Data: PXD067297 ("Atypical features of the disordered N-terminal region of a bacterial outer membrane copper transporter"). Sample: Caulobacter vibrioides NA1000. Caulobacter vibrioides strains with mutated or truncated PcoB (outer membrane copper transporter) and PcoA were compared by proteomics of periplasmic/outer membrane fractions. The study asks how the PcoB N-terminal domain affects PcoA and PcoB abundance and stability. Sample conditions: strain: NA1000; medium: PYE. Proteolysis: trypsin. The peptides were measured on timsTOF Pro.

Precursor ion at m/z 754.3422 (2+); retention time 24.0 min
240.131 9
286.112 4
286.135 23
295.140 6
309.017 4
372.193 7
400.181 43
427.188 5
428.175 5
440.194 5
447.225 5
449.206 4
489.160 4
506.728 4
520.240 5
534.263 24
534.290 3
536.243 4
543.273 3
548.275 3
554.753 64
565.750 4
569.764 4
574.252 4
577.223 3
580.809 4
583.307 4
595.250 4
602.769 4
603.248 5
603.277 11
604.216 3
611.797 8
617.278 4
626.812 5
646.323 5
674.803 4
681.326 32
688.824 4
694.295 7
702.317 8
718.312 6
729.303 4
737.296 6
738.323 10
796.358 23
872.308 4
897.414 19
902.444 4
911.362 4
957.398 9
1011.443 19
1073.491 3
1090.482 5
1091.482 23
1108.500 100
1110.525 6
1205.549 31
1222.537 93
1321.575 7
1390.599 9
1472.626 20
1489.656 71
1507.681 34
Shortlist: {"DGLNPNTDFSQGSR": 0.99}
Modified residues: none
Calculated mass: 1506.6699 Da
Error: -0.0 ppm
Share of listed intensity explained: 61%
Backbone bonds with an ion: 8 of 13
From protein: TonB-dependent outer membrane receptor ChvT (chvT, A0A0H3CCA6)
Organism: Caulobacter vibrioides
Neutral mass: 1506.670 Da
Peptide ends: one end was not made by the enzyme
Order not shown by the fragments: D1-L3, Q11-R14
Ions assigned: y4+ 447.225, y5+ 534.263, y6+ 681.326, y7+ 796.358, y8+ 897.414, y8++ 449.206, y9+ 1011.443, y10+ 1108.500, y10++ 554.753, y11+ 1222.537, b3+ 286.135, b4+ 400.181, y8-H2O++ 440.194, y10-H2O+ 1090.482, y10-NH3+ 1091.482, y11-H2O++ 602.769, b9-NH3+ 957.398, precursor+ 1507.681, internal PNTD 428.175